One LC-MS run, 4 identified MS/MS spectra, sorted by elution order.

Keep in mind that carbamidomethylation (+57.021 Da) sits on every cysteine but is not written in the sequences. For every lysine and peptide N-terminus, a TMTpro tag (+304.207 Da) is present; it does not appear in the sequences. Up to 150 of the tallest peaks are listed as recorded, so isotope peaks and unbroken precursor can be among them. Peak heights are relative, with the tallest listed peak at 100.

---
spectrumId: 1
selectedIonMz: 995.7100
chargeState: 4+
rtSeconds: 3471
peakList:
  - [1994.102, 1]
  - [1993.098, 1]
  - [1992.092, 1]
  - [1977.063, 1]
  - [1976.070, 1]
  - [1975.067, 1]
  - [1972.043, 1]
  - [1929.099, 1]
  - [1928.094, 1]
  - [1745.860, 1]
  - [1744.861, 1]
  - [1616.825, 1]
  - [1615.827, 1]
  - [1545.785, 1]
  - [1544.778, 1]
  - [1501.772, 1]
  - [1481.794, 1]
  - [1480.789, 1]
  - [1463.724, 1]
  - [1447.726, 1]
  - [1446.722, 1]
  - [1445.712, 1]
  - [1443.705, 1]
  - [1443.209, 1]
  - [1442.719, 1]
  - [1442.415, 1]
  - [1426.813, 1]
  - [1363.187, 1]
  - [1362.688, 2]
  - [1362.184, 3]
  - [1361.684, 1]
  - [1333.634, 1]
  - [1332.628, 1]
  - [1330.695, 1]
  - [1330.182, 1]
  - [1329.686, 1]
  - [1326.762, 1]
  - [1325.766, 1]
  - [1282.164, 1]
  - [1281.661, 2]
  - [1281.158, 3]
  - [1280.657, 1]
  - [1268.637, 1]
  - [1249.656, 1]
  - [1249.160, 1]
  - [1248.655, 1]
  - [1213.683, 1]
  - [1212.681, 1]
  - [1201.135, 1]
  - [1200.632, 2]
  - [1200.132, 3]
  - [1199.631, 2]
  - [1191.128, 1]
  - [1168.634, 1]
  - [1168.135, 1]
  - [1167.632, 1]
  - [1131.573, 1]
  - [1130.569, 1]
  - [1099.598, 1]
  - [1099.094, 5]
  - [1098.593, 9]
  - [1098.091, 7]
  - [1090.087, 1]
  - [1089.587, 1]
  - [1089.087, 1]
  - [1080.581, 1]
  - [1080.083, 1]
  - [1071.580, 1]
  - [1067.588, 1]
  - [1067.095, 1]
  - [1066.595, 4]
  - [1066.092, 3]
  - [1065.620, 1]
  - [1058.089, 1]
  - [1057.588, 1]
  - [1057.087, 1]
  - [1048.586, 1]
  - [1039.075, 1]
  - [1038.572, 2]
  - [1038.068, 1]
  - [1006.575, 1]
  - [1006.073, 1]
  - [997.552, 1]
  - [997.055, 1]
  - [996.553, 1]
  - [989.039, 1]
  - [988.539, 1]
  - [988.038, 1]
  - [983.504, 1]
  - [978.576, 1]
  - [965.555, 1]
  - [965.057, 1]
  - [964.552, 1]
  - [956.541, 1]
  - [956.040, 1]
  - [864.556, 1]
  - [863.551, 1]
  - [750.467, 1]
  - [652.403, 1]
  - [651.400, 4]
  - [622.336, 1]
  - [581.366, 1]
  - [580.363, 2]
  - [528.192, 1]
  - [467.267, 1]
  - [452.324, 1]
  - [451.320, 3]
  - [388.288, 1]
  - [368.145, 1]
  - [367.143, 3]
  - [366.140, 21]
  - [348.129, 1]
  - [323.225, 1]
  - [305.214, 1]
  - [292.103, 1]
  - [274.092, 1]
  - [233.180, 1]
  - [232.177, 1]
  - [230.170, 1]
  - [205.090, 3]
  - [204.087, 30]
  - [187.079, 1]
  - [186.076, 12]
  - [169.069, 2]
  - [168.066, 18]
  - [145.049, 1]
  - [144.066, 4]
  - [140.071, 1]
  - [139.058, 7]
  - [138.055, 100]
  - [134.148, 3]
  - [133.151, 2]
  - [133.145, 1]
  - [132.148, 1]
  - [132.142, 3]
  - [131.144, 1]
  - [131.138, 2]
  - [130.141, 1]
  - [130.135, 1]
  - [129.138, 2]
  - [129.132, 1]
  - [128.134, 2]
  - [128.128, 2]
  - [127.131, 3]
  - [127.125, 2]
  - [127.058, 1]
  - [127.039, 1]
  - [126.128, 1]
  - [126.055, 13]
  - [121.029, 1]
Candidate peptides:
- N(+1987.71)M(+15.99)TLFSDLVAEK: 0.90
Mods: an N-glycan of composition HexNAc5Hex6 on N1 and oxidation on M2; Mass error: +1.9 ppm; Intensity explained: 81%; Order taken from the database: N1-D7
Fragment matches: {"451.320": "y(1)", "580.363": "y(2)", "651.400": "y(3)", "750.467": "y(4)", "863.551": "y(5)", "138.055": "HexNAc fragment", "144.066": "HexNAc fragment", "168.066": "HexNAc-2H2O", "186.076": "HexNAc-H2O", "204.087": "HexNAc", "366.140": "HexHexNAc", "1098.091": "Y1++", "1199.631": "Y2++", "1280.657": "Y3++", "1361.684": "Y4++", "305.214": "tag ion", "126.128": "tag reporter", "127.125": "tag reporter", "127.131": "tag reporter", "128.128": "tag reporter", "128.134": "tag reporter", "129.132": "tag reporter", "129.138": "tag reporter", "130.135": "tag reporter", "130.141": "tag reporter", "131.138": "tag reporter", "131.144": "tag reporter", "132.142": "tag reporter", "132.148": "tag reporter", "133.145": "tag reporter", "133.151": "tag reporter", "134.148": "tag reporter", "139.058": "HexNAc fragment isotope", "169.069": "HexNAc-2H2O isotope", "187.079": "HexNAc-H2O isotope", "205.090": "HexNAc isotope", "367.143": "HexHexNAc isotope", "368.145": "HexHexNAc 2nd isotope", "452.324": "y(1) isotope", "581.366": "y(2) isotope", "652.403": "y(3) isotope", "864.556": "y(5) isotope", "1098.593": "Y1++ isotope", "1099.094": "Y1++ 2nd isotope", "1099.598": "Y1++ 3rd isotope", "1200.132": "Y2++ isotope", "1200.632": "Y2++ 2nd isotope", "1201.135": "Y2++ 3rd isotope", "1281.158": "Y3++ isotope", "1281.661": "Y3++ 2nd isotope", "1282.164": "Y3++ 3rd isotope", "1362.184": "Y4++ isotope", "1362.688": "Y4++ 2nd isotope", "1363.187": "Y4++ 3rd isotope"}

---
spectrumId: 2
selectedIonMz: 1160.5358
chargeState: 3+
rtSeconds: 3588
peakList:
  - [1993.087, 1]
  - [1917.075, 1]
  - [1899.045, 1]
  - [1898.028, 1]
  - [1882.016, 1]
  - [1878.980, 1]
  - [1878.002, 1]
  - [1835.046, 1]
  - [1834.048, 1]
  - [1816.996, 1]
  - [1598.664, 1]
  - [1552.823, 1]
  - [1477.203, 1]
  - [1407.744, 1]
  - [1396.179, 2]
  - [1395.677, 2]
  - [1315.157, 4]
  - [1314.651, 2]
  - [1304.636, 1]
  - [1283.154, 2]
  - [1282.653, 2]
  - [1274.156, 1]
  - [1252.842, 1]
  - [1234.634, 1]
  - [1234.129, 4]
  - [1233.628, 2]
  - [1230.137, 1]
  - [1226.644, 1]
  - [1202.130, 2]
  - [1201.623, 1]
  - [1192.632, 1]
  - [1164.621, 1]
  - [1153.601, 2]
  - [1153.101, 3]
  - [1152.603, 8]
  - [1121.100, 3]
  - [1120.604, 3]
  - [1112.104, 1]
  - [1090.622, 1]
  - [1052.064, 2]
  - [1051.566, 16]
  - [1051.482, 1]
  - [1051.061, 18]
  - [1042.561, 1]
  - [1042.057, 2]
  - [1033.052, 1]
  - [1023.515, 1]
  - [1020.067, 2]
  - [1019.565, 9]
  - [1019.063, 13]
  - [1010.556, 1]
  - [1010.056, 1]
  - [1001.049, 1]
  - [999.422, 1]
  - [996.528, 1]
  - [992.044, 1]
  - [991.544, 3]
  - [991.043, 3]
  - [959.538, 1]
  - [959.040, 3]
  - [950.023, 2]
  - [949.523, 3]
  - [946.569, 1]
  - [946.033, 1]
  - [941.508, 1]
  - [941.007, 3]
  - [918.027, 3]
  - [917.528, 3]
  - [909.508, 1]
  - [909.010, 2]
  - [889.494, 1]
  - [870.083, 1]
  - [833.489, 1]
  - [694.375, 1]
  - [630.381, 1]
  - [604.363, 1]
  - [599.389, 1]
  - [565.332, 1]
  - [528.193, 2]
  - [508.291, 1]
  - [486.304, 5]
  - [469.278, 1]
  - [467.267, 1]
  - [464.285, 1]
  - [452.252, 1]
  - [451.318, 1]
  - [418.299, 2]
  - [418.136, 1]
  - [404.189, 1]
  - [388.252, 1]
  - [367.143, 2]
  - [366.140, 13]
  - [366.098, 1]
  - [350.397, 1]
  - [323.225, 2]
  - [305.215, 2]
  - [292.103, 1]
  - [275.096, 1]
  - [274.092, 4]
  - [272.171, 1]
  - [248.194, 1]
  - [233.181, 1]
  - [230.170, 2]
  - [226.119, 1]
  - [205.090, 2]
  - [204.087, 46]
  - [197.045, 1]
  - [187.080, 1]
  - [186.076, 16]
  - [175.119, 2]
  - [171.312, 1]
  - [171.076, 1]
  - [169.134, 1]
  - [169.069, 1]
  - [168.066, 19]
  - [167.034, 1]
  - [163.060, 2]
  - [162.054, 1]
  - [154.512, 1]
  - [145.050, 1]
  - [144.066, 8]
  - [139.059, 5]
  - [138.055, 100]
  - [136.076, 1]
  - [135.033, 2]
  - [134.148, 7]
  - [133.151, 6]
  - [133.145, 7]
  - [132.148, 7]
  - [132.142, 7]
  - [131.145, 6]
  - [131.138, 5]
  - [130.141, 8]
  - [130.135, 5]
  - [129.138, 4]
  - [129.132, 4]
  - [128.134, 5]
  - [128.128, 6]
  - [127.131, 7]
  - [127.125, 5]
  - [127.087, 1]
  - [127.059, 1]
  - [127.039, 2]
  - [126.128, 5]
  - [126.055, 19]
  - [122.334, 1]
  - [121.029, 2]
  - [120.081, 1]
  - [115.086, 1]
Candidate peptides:
- M(+15.99)IENGSLSFLPTLR, glycosylated (about 1582 Da of glycan, composition uncertain): 0.90
Fragment matches: {"175.119": "y(1)", "486.304": "y(4)", "599.389": "y(5)", "833.489": "y(7)", "452.252": "b(1)", "694.375": "b(3)", "469.278": "y(4)-NH3", "630.381": "b(3)-CH4SO", "138.055": "HexNAc fragment", "144.066": "HexNAc fragment", "168.066": "HexNAc-2H2O", "186.076": "HexNAc-H2O", "204.087": "HexNAc", "366.140": "HexHexNAc", "528.193": "Hex2HexNAc", "949.523": "Y0++", "1051.061": "Y1++", "1233.628": "Y3++", "1314.651": "Y4++", "1395.677": "Y5++", "1898.028": "Y0", "120.081": "imm. F", "305.215": "tag ion", "126.128": "tag reporter", "127.125": "tag reporter", "127.131": "tag reporter", "128.128": "tag reporter", "128.134": "tag reporter", "129.132": "tag reporter", "129.138": "tag reporter", "130.135": "tag reporter", "130.141": "tag reporter", "131.138": "tag reporter", "131.145": "tag reporter", "132.142": "tag reporter", "132.148": "tag reporter", "133.145": "tag reporter", "133.151": "tag reporter", "134.148": "tag reporter", "139.059": "HexNAc fragment isotope", "169.069": "HexNAc-2H2O isotope", "187.080": "HexNAc-H2O isotope", "205.090": "HexNAc isotope", "367.143": "HexHexNAc isotope", "950.023": "Y0++ isotope", "1051.566": "Y1++ isotope", "1052.064": "Y1++ 2nd isotope", "1234.129": "Y3++ isotope", "1234.634": "Y3++ 2nd isotope", "1315.157": "Y4++ isotope", "1396.179": "Y5++ isotope", "1899.045": "Y0 isotope"}

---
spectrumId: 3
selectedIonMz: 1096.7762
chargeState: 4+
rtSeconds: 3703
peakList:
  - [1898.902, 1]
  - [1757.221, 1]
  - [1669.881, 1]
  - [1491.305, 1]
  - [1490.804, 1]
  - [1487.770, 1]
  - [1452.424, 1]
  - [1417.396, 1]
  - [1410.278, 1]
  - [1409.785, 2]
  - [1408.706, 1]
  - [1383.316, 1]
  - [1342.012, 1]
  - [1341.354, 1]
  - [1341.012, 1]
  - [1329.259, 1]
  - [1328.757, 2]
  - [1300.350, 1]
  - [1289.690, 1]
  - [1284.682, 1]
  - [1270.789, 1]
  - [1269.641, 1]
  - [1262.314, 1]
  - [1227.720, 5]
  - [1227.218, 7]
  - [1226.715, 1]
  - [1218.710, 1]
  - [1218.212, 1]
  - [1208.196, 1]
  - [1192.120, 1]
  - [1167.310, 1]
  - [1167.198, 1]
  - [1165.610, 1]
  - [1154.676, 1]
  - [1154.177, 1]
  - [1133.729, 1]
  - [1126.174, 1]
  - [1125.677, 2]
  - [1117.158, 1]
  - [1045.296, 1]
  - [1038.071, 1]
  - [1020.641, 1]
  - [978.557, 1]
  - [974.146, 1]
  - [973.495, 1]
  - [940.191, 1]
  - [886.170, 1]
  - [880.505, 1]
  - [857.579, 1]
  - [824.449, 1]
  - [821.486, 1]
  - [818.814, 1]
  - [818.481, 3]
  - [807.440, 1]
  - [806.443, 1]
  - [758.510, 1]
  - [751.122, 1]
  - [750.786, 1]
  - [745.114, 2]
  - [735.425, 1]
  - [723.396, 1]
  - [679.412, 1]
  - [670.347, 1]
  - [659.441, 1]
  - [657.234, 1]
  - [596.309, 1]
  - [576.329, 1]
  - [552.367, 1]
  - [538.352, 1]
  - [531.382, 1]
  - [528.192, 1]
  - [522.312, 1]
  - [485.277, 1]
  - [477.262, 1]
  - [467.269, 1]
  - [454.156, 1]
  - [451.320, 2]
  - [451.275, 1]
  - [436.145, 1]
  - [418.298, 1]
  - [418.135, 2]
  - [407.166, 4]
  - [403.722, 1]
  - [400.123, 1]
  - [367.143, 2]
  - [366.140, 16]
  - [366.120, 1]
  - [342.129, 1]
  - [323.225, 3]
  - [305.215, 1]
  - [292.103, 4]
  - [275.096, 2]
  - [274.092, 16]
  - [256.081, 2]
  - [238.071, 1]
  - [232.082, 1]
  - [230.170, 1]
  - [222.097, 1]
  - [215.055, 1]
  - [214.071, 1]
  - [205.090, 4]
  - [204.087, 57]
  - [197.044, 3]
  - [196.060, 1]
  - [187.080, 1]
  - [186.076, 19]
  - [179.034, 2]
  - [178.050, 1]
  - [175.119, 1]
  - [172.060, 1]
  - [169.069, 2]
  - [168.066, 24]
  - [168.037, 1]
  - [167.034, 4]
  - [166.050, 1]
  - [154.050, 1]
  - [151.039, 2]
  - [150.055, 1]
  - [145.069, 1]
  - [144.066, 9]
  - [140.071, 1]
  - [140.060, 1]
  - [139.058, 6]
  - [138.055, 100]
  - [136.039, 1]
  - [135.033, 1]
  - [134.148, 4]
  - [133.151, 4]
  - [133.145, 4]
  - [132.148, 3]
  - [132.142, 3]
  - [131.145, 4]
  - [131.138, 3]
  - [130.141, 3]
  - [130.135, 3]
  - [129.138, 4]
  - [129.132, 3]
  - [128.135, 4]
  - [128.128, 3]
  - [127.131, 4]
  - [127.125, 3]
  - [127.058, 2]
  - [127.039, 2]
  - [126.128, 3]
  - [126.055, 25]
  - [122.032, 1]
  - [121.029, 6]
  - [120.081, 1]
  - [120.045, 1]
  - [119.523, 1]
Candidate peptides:
- LLQVVYLHSNNITK, glycosylated (about 2134 Da of glycan, composition uncertain): 0.90
Fragment matches: {"451.320": "y(1)", "418.298": "b(1)", "857.579": "b(5)", "138.055": "HexNAc fragment", "144.066": "HexNAc fragment", "168.066": "HexNAc-2H2O", "186.076": "HexNAc-H2O", "204.087": "HexNAc", "366.140": "HexHexNAc", "818.481": "Y1+++", "1125.677": "Y0++", "1227.218": "Y1++", "1328.757": "Y2++", "1409.785": "Y3++", "305.215": "tag ion", "126.128": "tag reporter", "127.125": "tag reporter", "127.131": "tag reporter", "128.128": "tag reporter", "128.135": "tag reporter", "129.132": "tag reporter", "129.138": "tag reporter", "130.135": "tag reporter", "130.141": "tag reporter", "131.138": "tag reporter", "131.145": "tag reporter", "132.142": "tag reporter", "132.148": "tag reporter", "133.145": "tag reporter", "133.151": "tag reporter", "134.148": "tag reporter", "139.058": "HexNAc fragment isotope", "145.069": "HexNAc fragment isotope", "169.069": "HexNAc-2H2O isotope", "187.080": "HexNAc-H2O isotope", "205.090": "HexNAc isotope", "367.143": "HexHexNAc isotope", "818.814": "Y1+++ isotope", "1126.174": "Y0++ isotope", "1227.720": "Y1++ isotope", "1329.259": "Y2++ isotope", "1410.278": "Y3++ isotope"}

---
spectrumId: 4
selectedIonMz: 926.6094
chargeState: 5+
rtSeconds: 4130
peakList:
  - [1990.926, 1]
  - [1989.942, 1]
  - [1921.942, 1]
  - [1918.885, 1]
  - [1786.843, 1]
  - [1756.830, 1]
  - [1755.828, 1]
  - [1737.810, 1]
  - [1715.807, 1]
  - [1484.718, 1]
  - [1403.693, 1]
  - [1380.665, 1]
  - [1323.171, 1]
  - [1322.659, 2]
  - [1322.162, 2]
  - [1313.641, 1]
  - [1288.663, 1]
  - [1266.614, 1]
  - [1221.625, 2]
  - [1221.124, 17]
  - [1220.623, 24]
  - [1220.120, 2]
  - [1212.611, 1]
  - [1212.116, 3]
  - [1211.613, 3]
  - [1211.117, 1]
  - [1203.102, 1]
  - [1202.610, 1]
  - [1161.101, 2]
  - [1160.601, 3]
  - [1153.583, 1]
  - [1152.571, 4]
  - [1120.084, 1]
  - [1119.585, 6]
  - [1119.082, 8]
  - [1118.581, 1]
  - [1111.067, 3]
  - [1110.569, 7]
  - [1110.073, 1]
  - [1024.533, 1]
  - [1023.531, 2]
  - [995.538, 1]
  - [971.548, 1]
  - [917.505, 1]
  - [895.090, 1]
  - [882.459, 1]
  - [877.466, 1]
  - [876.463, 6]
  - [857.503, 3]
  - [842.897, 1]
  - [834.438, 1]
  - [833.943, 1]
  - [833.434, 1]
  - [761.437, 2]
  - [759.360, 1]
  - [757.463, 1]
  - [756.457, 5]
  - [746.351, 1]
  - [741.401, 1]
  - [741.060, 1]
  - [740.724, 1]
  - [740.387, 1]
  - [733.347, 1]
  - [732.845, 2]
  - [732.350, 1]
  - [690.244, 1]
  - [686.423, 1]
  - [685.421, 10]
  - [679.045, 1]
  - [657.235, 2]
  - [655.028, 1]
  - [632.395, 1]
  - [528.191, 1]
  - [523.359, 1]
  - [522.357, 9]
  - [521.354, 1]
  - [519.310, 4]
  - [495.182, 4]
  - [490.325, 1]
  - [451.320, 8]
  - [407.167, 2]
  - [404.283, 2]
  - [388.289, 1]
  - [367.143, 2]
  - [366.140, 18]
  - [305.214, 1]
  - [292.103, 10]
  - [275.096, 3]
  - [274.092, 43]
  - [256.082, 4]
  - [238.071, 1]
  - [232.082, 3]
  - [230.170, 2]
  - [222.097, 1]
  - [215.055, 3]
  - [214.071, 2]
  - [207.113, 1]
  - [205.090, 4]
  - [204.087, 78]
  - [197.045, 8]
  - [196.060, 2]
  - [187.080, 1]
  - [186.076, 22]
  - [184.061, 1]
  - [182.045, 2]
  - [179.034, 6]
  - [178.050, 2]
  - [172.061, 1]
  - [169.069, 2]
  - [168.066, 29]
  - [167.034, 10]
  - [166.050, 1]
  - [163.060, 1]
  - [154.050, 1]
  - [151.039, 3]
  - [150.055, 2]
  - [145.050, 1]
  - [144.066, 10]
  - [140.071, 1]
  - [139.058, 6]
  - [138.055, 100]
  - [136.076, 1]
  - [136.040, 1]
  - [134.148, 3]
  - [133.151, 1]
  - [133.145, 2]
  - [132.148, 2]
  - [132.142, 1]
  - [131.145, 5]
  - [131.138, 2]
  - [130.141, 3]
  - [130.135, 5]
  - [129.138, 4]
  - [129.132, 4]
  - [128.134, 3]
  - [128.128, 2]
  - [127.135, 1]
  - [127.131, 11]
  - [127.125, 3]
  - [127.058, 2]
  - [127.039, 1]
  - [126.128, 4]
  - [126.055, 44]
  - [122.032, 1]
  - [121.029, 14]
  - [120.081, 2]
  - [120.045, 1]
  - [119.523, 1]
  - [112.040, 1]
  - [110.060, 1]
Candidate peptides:
- VDLEDFENNTAYAK plus an N-glycan near 2392 Da; its composition is open: 0.90
Fragment matches: {"451.320": "y(1)", "522.357": "y(2)", "685.421": "y(3)", "756.457": "y(4)", "857.503": "y(5)", "971.548": "y(6)", "404.283": "b(1)", "519.310": "b(2)", "632.395": "b(3)", "761.437": "b(4)", "876.463": "b(5)", "1023.531": "b(6)", "1152.571": "b(7)", "1266.614": "b(8)", "995.538": "a(6)", "138.055": "HexNAc fragment", "144.066": "HexNAc fragment", "168.066": "HexNAc-2H2O", "186.076": "HexNAc-H2O", "204.087": "HexNAc", "274.092": "NeuAc-H2O", "292.103": "NeuAc", "366.140": "HexHexNAc", "528.191": "Hex2HexNAc", "657.235": "HexHexNAcNeuAc", "1119.082": "Y0++", "1220.623": "Y1++", "1322.162": "Y2++", "120.081": "imm. F", "305.214": "tag ion", "126.128": "tag reporter", "127.125": "tag reporter", "127.131": "tag reporter", "127.135": "tag reporter", "128.128": "tag reporter", "128.134": "tag reporter", "129.132": "tag reporter", "129.138": "tag reporter", "130.135": "tag reporter", "130.141": "tag reporter", "131.138": "tag reporter", "131.145": "tag reporter", "132.142": "tag reporter", "132.148": "tag reporter", "133.145": "tag reporter", "133.151": "tag reporter", "134.148": "tag reporter", "139.058": "HexNAc fragment isotope", "169.069": "HexNAc-2H2O isotope", "187.080": "HexNAc-H2O isotope", "205.090": "HexNAc isotope", "275.096": "NeuAc-H2O isotope", "367.143": "HexHexNAc isotope", "523.359": "y(2) isotope", "686.423": "y(3) isotope", "757.463": "y(4) isotope", "877.466": "b(5) isotope", "1024.533": "b(6) isotope", "1119.585": "Y0++ isotope", "1120.084": "Y0++ 2nd isotope", "1153.583": "b(7) isotope", "1221.124": "Y1++ isotope", "1221.625": "Y1++ 2nd isotope", "1322.659": "Y2++ isotope", "1323.171": "Y2++ 2nd isotope"}

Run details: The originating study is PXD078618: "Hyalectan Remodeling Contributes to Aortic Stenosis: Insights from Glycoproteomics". The specimen is from Homo sapiens. Sample details: material: aortic valve leaflet; extract: guanidine HCl extract, glycopeptide enriched (HILIC-Z); multiplexed groups: control valve, noncalcified and calcified regions of diseased valve, pooled reference. The digest was prepared with trypsin. The spectra come from Orbitrap Ascend, and fragmentation was by HCD.